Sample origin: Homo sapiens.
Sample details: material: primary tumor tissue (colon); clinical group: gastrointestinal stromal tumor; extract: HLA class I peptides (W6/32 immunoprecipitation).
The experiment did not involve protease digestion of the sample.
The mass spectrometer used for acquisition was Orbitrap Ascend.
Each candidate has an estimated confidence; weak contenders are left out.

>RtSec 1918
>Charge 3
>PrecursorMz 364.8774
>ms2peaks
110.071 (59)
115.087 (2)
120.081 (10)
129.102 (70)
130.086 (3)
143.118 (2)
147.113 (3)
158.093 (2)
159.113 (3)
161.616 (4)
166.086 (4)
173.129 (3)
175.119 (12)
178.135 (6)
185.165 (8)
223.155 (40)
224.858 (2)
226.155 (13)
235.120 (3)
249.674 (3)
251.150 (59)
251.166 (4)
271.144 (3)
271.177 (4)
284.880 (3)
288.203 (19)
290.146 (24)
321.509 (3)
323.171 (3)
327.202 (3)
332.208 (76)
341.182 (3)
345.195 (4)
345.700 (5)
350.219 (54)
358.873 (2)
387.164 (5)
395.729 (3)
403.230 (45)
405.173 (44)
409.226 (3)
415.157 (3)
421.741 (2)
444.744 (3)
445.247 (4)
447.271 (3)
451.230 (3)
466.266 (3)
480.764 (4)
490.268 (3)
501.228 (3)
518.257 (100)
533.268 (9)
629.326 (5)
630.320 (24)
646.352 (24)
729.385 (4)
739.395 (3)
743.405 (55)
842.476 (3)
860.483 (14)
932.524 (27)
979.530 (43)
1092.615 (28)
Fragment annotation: 288.203: y2, 403.230: y3, 518.257: y4, 646.352: y5, 743.405: y6, 842.476: y7, 421.741: y7++, 251.150: b2, 350.219: b3, 447.271: b4, 345.700: b6++, 271.177: y2-NH3, 501.228: y4-NH3, 629.326: y5-NH3, 332.208: b3-H2O, 223.155: a2, 358.873: prec-H2O+++, 1092.615: prec, 226.155: int. PK, 341.182: int. PKD, 387.164: int. DDR, 110.071: Imm-H
ID: HLVPKDDRI - 0.99
Mods: none | Calculated monoisotopic mass: 1091.6087 Da | Precursor error: +1.5 ppm | Matched intensity: 61% | Cleavages seen: 6 of 8 | From protein: Laminin subunit beta-2 (LAMB2, P55268) | Position in protein: 656-664 | Precursor neutral mass: 1091.610 Da